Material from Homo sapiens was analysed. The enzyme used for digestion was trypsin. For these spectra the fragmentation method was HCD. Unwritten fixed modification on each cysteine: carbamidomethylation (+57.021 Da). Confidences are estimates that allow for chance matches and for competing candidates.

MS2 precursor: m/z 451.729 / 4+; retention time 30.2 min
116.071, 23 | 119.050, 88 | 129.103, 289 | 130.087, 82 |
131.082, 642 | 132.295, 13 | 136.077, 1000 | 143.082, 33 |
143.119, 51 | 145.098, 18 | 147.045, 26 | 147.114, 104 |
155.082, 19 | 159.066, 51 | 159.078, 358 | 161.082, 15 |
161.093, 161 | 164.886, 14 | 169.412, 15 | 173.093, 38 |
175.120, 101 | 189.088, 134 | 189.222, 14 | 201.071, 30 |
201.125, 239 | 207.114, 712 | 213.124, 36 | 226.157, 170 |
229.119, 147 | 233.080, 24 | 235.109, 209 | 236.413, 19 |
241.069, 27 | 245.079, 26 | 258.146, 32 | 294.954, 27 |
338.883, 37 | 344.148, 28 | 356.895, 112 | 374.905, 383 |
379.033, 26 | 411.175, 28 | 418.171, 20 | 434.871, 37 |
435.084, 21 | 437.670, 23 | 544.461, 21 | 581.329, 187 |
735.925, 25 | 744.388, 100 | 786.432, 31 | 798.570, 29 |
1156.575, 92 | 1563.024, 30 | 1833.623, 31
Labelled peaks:
136.077 → Y immonium
175.120 → y1
207.114 → a2
235.109 → b2
581.329 → y4
744.388 → y5
1156.575 → y9
Peptide call: YATSPKPNNSYMFKR (90%)
Modifications: none | Chemical formula: C81H122N22O23S | Theoretical neutral mass: 1802.8774 Da | Explained intensity: 38% | Bond coverage: 5 of 14 | Protein: Protein FAM117B (FAM117B, Q6P1L5) | Protein's organism: Homo sapiens | Order not shown by the fragments: Y1-A2, T3-K6, P7-S10, M12-K14